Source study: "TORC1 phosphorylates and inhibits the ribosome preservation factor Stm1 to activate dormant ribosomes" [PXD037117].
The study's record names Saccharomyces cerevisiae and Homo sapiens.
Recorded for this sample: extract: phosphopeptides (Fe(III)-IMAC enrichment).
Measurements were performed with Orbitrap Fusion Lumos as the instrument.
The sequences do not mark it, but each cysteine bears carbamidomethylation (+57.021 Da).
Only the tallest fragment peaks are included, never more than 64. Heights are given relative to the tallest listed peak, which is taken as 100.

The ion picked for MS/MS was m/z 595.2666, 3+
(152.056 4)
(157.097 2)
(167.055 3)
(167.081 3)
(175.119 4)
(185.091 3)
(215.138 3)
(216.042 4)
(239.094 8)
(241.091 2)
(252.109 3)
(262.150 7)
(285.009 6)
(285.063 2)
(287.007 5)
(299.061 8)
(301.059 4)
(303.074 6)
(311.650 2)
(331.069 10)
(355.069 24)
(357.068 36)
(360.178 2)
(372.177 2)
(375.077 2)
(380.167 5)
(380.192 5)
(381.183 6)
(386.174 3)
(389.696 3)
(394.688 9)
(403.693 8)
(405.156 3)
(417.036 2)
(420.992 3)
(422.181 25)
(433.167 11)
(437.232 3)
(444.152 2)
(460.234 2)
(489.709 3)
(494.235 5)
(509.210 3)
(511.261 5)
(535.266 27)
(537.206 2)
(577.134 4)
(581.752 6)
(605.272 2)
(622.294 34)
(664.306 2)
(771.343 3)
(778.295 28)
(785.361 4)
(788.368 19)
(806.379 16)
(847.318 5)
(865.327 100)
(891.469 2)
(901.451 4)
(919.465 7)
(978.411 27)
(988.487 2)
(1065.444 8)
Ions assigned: 175.119 (y1 +R), 262.150 (y2 +S), 422.181 (y3 +C), 535.266 (y4 +I), 778.295 (y5 +Y[Phospho]), 865.327 (y6 +S), 433.167 (y6^2), 978.411 (y7 +I), 489.709 (y7^2), 1065.444 (y8 +S), 581.752 (y9^2 +P), 380.192 (b3 +LEH), 494.235 (b4 +N), 622.294 (b5 +Q), 311.650 (b5^2), 360.178 (b6^2 +P), 806.379 (b7 +S), 403.693 (b7^2), 919.465 (b8 +I), 460.234 (b8^2), 405.156 (y3-NH3), 847.318 (y6-H2O), 605.272 (b5-NH3), 788.368 (b7-H2O), 394.688 (b7-H2O^2), 901.451 (b8-H2O), 988.487 (b9-H2O), 215.138 (a2), 891.469 (a8), 157.097 (PS-CO internal), 167.081 (PS-H2O internal), 185.091 (PS internal), 252.109 (HN internal), 303.074 (SY[Phospho]-CO internal), 331.069 (SY[Phospho] internal), 380.167 (HNQ internal), 444.152 (ISY[Phospho] internal), 509.210 (EHNQ internal), 216.042 (Imm-Y(ph))
Best hit: LEHNQPSISY[Phospho]ICSR (confident)
Modifications: phosphorylation on Y10 | Formula: C72H115N22O27PS | Monoisotopic mass: 1782.7760 Da | Share of listed intensity explained: 74% | Cleavages seen: 11 of 13